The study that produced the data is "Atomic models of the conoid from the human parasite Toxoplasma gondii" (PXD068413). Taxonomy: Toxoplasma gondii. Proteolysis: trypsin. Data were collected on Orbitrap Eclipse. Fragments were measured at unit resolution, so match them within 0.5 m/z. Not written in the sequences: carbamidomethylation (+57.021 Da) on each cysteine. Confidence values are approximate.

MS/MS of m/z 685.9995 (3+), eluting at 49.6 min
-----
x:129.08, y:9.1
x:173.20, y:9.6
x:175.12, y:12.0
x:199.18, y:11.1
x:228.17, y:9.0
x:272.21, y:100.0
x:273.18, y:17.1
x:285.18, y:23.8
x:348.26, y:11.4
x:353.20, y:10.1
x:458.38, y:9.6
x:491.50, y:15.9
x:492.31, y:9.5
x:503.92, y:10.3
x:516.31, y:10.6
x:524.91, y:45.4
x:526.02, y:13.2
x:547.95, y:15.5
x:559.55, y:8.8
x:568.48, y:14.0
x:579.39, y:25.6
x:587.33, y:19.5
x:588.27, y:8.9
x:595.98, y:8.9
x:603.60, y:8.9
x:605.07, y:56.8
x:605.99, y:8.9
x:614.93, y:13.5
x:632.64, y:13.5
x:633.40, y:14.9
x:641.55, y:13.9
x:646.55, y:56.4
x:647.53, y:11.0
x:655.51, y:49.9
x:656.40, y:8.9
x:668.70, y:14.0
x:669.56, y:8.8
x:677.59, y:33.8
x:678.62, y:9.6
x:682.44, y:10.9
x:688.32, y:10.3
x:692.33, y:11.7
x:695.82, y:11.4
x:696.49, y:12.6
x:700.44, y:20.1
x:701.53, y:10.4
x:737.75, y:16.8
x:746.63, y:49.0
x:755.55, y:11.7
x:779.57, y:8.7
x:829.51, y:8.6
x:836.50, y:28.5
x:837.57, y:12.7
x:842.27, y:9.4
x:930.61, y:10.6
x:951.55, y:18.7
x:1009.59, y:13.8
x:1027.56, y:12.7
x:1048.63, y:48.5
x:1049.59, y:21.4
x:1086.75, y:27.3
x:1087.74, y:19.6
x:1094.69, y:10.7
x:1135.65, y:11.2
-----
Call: EDEVARPTEVTELEADPR
Confidence: 0.99
Calculated monoisotopic mass: 2054.9756 Da; Matched intensity: 24%; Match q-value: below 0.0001; Protein match: RRM domain-containing protein (TGME49_259850, S8F7E5); Taxon: Toxoplasma gondii; Precursor neutral mass: 2054.977 Da; Order taken from the database: E1-D2, V4-E9, E12-L13, A15-D16
Fragment annotation: 175.12 is y1, 272.21 is y2, 458.38 is y4, 587.33 is y5, 588.27 is y5 isotope, 605.07 is y16+++, 682.44 is y6-H2O or b6-H2O, 700.44 is y6 or b6, 829.51 is y7, 842.27 is y15++, 930.61 is y8, 1027.56 is b9